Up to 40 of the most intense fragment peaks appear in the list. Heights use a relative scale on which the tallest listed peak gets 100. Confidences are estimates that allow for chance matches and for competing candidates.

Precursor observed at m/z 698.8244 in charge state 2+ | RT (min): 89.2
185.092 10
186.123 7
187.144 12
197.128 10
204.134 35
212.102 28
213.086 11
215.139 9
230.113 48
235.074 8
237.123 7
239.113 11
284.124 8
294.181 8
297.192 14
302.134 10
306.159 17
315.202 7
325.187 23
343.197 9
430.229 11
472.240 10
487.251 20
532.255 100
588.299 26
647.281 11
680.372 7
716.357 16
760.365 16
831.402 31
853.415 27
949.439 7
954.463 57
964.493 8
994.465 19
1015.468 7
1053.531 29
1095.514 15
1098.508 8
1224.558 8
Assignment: TAETYALDPEMR
Conf.: 99%
Chemical formula: C59H93N15O22S; Error: +0.2 ppm; Share of listed intensity explained: 32%; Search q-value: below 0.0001; From protein: magnesium chelatase (bchH-3, H2VFJ9); Protein's organism: Chlorobaculum tepidum; Observed mass: 1395.634 Da; Residues whose order the peaks leave open: T1-A2, P9-E10, M11-R12
Assigned peaks:
306.159 → y2
532.255 → y4
647.281 → y5
760.365 → y6
831.402 → y7
994.465 → y8
1095.514 → y9
1224.558 → y10
302.134 → b3
284.124 → b3-18

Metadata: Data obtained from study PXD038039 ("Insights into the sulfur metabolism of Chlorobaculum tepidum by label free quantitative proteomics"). Source species: Chlorobaculum tepidum TLS. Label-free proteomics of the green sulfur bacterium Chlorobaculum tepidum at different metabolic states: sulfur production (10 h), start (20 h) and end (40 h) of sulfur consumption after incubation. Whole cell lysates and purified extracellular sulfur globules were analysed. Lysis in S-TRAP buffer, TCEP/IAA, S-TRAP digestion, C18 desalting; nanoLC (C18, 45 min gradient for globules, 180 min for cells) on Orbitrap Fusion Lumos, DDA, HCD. Sample details: material: whole cell lysate; time: 40 hours post incubation. Proteolysis was carried out with trypsin. The experiment used HCD for fragmentation.